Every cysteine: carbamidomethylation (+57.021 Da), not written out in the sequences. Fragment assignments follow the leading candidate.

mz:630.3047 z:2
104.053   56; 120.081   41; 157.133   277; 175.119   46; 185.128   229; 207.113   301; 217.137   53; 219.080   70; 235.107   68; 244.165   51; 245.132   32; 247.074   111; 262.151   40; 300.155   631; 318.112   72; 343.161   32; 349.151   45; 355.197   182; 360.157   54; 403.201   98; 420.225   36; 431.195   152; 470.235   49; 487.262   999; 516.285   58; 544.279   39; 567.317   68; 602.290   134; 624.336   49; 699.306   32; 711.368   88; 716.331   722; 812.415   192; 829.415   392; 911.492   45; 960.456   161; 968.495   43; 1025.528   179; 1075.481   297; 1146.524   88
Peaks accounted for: 175.119: y(1) | 262.151: y(2) | 487.262: y(4) | 602.290: y(5) | 716.331: y(6) | 829.415: y(7) | 960.456: y(8) | 1075.481: y(9) | 1146.524: y(10) | 185.128: b(2) | 300.155: b(3) | 431.195: b(4) | 544.279: b(5) | 470.235: y(4)-17 | 699.306: y(6)-17 | 157.133: a(2) | 403.201: a(4) | 516.285: a(5) | 217.137: internal-MI-28 | 219.080: internal-DM-28 | 245.132: internal-MI | 247.074: internal-DM | 318.112: internal-ADM | 343.161: internal-IND | 360.157: internal-DMI | 104.053: M immonium
Putative peptide: LADMINDPQSR (high, 99%)
Modified residues: none
Chemical formula: C51H86N16O19S
Theoretical neutral mass: 1258.5976 Da
Cleavages seen: 9 of 10
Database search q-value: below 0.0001
Source protein: TOG domain-containing protein (NEZAVI_LOCUS12259, A0A9P0HL07)
Residues: 950-960
Organism: Nezara viridula
Stretches of unproven order: P8-Q9
Probable second peptide in the scan: SFGGVTSGPPEPK (2+, m/z 630.32): 235.107: b(2) | 244.165: y(2) | 349.151: b(4) | 567.317: y(5) | 624.336: y(6) | 711.368: y(7) | 812.415: y(8) | 1025.528: y(11)

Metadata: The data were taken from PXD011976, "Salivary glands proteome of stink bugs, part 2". organism=Nezara viridula. Sample conditions: material: salivary glands; sex and stage: mature female; extract: soluble protein extract, trypsin digest. Enzyme used for proteolysis: trypsin. Recorded on Q Exactive Plus.